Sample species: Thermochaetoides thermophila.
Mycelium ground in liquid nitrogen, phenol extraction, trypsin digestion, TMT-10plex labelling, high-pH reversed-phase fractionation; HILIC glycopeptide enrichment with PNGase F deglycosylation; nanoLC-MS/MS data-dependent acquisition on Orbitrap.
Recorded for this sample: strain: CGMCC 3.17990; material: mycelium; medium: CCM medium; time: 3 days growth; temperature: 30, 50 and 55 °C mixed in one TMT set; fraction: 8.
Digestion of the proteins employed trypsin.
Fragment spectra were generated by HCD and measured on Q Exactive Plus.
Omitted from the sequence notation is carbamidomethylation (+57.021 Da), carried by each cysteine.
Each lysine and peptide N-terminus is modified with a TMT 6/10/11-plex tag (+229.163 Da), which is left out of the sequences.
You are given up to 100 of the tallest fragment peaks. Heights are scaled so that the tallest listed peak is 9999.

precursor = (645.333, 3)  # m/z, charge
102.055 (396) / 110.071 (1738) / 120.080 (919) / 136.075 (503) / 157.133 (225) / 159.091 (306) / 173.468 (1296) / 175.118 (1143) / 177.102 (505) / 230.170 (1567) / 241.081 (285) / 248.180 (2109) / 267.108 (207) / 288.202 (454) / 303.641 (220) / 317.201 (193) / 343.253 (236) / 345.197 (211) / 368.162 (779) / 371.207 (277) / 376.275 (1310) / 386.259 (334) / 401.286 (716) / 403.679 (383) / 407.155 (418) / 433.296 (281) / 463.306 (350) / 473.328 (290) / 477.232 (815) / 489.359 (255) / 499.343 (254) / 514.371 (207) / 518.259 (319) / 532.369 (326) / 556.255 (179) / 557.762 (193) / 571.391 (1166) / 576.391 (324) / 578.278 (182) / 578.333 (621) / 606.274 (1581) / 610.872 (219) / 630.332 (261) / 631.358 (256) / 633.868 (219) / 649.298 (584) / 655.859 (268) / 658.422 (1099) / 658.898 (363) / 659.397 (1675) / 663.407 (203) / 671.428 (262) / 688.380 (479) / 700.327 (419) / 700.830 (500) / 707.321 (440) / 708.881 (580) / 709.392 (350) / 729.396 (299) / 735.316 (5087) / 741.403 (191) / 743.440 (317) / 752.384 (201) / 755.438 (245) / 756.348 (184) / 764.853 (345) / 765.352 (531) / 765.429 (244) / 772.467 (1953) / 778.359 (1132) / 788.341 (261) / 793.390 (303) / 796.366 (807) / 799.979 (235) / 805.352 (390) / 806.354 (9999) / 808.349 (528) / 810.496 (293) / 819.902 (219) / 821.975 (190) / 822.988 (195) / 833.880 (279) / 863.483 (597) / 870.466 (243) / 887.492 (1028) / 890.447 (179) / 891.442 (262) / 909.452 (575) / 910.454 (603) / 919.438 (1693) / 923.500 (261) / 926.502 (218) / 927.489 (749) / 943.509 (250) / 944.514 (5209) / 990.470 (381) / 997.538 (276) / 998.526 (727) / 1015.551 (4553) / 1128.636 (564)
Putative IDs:
- SCEEAIAGDNSGLLLR	confident
Mods: only the fixed ones | Formula: C77[13C]4H137N22[15N]O29S | Backbone bonds with an ion: 15 of 15 | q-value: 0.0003 | Protein: Elongation factor Tu (CTHT_0065730, G0SGB5) | Measured neutral mass: 1932.977 Da
Marked peaks: 102.055 -> imm E, 175.118 -> y1, 230.170 -> intact tag, 288.202 -> y2, 317.201 -> b1, 401.286 -> y3, 477.232 -> b2, 514.371 -> y4, 571.391 -> y5, 578.278 -> a3, 606.274 -> b3, 655.859 -> y13-H2O²⁺, 658.422 -> y6, 707.321 -> a4, 735.316 -> b4, 755.438 -> y7-NH3, 772.467 -> y7, 778.359 -> a5, 788.341 -> b5-H2O, 806.354 -> b5, 870.466 -> y8-NH3, 887.492 -> y8, 891.442 -> a6, 919.438 -> b6, 926.502 -> y9-H2O, 927.489 -> y9-NH3, 944.514 -> y9, 990.470 -> b7, 997.538 -> y10-H2O, 998.526 -> y10-NH3, 1015.551 -> y10, 1128.636 -> y11